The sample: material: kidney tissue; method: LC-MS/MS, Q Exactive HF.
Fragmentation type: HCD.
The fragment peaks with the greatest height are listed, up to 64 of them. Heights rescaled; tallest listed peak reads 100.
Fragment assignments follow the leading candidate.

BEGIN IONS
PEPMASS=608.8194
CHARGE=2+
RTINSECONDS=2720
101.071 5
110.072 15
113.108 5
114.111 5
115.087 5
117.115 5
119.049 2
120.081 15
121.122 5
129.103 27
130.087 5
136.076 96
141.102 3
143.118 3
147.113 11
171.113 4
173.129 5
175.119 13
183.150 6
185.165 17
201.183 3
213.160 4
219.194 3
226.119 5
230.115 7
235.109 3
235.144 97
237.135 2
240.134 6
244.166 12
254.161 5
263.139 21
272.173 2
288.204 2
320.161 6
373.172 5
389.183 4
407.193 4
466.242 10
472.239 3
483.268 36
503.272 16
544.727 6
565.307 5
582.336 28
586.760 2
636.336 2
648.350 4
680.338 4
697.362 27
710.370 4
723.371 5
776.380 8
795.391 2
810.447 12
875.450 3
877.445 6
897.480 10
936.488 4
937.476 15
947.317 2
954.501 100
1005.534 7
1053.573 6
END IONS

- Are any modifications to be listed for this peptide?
  None to report.

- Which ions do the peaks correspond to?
  230.115 -> y2, 483.268 -> y4, 582.336 -> y5, 697.362 -> y6, 810.447 -> y7, 897.480 -> y8, 954.501 -> y9, 1053.573 -> y10, 263.139 -> b2, 320.161 -> b3, 407.193 -> b4, 466.242 -> y4-NH3, 565.307 -> y5-NH3, 680.338 -> y6-NH3, 936.488 -> y9-H2O, 937.476 -> y9-NH3, 389.183 -> b4-H2O, 235.144 -> a2, 254.161 -> int(PR), 373.172 -> int(GSLD), 136.076 -> imm Y

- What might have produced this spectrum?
  YVGSLDVPRPN, probability 99%

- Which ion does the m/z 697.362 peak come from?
  It is y6 at m/z 697.362: the last 6 residues (DVPRPN), charge 1+.